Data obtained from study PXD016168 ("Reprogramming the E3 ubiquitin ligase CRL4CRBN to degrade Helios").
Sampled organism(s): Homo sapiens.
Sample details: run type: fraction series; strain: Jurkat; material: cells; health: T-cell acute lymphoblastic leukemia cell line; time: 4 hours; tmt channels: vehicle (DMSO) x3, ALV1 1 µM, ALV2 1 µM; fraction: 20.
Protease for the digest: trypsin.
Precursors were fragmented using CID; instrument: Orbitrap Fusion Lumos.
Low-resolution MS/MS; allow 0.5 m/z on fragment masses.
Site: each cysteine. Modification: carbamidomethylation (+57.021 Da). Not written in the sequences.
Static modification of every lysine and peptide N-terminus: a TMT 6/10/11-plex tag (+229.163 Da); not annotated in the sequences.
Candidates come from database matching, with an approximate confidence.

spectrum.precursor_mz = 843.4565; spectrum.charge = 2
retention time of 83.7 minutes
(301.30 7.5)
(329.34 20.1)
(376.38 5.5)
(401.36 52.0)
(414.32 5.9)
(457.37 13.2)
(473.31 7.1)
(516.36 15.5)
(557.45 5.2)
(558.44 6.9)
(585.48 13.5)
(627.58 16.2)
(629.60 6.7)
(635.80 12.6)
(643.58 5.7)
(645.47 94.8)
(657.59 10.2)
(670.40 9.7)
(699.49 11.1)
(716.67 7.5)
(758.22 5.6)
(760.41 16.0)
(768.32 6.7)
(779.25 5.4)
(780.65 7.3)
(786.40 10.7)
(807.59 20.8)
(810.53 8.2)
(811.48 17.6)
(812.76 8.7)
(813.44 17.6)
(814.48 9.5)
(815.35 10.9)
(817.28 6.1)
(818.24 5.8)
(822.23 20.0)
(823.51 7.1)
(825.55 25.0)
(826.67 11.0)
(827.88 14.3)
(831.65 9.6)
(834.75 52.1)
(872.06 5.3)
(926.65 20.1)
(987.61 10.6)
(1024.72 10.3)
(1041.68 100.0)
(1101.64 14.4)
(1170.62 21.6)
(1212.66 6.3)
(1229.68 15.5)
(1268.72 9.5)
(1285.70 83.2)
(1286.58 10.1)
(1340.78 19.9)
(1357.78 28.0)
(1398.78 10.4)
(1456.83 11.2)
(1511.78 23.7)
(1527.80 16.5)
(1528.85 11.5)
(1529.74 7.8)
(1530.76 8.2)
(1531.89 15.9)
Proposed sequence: VQQNNLDEDLIR
How sure: 99%
Other possibilities: none found
Formula: C68[13C]4H121N20[15N]O25; Calculated monoisotopic mass: 1684.8947 Da; Precursor error: +2.2 ppm; Cleavages seen: 11 of 11; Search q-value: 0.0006; Species: Homo sapiens; Neutral mass: 1684.898 Da
Fragment matches: 301.30 -> a(1), 329.34 -> b(1), 401.36 -> y(3), 457.37 -> b(2), 516.36 -> y(4), 557.45 -> a(3), 585.48 -> b(3), 645.47 -> y(5), 670.40 -> y(11)-18^2+, 699.49 -> b(4), 760.41 -> y(6), 813.44 -> b(5), 814.48 -> b(5) isotope, 834.75 -> precursor-18^2+, 926.65 -> b(6), 987.61 -> y(8), 1041.68 -> b(7), 1101.64 -> y(9), 1170.62 -> b(8), 1212.66 -> y(10)-17, 1229.68 -> y(10), 1268.72 -> b(9)-17, 1285.70 -> b(9), 1286.58 -> b(9) isotope, 1340.78 -> y(11)-17, 1357.78 -> y(11), 1398.78 -> b(10), 1511.78 -> b(11)